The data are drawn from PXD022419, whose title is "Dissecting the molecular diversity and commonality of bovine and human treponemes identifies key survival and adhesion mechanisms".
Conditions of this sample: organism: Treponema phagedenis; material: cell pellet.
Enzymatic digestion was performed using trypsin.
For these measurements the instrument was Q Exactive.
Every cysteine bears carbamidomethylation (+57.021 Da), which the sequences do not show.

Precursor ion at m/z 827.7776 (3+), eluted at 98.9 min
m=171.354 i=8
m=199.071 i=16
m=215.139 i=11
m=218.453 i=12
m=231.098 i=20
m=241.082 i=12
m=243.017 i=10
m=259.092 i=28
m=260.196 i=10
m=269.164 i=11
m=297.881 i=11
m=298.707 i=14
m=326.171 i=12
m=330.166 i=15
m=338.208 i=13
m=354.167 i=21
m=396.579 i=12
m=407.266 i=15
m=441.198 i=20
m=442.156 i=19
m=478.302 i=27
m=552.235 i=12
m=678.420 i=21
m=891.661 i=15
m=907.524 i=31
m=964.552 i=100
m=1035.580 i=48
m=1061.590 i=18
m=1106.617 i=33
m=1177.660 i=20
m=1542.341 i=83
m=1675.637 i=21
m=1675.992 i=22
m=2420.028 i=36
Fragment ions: 260.196 y2, 407.266 y3, 478.302 y4, 678.420 y6, 907.524 y8, 964.552 y9, 1035.580 y10, 1106.617 y11, 1177.660 y12, 259.092 b2, 241.082 b2-H2O, 354.167 b3-H2O, 441.198 b4-H2O, 231.098 a2, 215.139 int LT, 330.166 int EIS
Best candidate: EEISELFLTELAAAGTQSIAFLK
Posterior probability: 0.90
Runners-up: none in contention
Molecular formula: C113H181N25O37; Precursor mass error: +2.4 ppm; Cleavages seen: 10 of 22; Order not shown by the fragments: I3-L11, T16-Q17, S18-I19, L22-K23